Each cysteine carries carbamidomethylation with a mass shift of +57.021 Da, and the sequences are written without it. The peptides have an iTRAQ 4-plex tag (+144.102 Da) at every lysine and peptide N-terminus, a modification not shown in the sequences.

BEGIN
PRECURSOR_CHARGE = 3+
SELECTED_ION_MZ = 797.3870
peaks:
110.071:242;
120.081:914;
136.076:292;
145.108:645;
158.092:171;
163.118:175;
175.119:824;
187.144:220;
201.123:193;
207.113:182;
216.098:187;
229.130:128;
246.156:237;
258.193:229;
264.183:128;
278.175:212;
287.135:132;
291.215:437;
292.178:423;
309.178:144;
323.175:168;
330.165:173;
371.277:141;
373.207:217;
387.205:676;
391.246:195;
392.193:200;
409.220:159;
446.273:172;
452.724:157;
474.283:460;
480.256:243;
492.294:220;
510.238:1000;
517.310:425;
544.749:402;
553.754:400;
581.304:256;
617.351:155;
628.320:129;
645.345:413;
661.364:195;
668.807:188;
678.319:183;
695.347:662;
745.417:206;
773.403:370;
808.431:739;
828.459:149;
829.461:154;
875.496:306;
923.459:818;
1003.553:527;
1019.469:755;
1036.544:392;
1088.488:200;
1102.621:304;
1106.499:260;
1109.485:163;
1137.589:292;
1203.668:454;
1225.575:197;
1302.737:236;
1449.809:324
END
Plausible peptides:
* RSQEQMDSFTLDINTAYAR - 99%
Theoretical neutral mass: 2389.1454 Da
Precursor mass error: -2.6 ppm
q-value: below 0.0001
Protein: MICOS complex subunit Mic60 (Immt, Q8CAQ8)
Location: 526-544
Protein's organism: Mus musculus
Residues whose order the peaks leave open: R1-E4
What each peak is:
175.119 → y1
246.156 → y2
409.220 → y3
480.256 → y4
581.304 → y5
695.347 → y6
808.431 → y7
923.459 → y8
1036.544 → y9
1137.589 → y10
645.345 → b4
323.175 → b4^2
773.403 → b5
387.205 → b5^2
452.724 → b6^2
1019.469 → b7
510.238 → b7^2
1106.499 → b8
553.754 → b8^2
158.092 → y1-NH3
229.130 → y2-NH3
392.193 → y3-NH3
678.319 → y6-NH3
628.320 → b4-NH3
1088.488 → b8-H2O
544.749 → b8-H2O^2
668.807 → b10-H2O^2
617.351 → a4
216.098 → internal-SQ
287.135 → internal-NTA
330.165 → internal-TLD
120.081 → imm F
136.076 → imm Y
145.108 → tag ion

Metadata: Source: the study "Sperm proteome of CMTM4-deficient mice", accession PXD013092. The sample derives from Mus musculus. Experimental condition: material: sperm; itraq mix: Cmtm4 knockout and wild type. The digestion used trypsin. The experiment used Q Exactive as its mass spectrometer.